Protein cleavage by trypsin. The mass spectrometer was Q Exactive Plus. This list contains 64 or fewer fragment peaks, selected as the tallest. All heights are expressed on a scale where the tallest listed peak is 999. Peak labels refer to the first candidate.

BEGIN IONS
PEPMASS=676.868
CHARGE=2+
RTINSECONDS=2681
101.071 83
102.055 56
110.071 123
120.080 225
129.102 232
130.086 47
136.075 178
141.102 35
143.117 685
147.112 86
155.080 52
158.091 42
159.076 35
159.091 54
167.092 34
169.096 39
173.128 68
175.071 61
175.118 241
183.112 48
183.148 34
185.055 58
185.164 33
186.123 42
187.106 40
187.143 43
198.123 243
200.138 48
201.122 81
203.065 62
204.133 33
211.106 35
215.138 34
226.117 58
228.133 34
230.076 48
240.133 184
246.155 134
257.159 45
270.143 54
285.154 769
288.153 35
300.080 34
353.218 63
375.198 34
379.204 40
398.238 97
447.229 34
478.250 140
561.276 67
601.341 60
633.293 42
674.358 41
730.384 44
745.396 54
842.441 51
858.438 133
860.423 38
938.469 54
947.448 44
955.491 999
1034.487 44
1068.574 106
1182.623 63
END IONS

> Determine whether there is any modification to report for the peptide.
Yes, as follows: carbamidomethylation on the N-terminus.

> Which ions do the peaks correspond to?
175.118  y1
246.155  y2
601.341  y5
730.384  y6
858.438  y8
955.491  y9
478.250  y9^2
1068.574  y10
1182.623  y11
285.154  b2
398.238  b3
158.091  y1-NH3
938.469  y9-NH3
143.117  a1
257.159  a2
155.080  internal PG
200.138  internal NL-CO
226.117  internal PGA
228.133  internal NL
101.071  Imm-Q
102.055  Imm-E

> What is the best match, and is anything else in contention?
- (+57.02)-LNLPGAENLQAR (fairly high)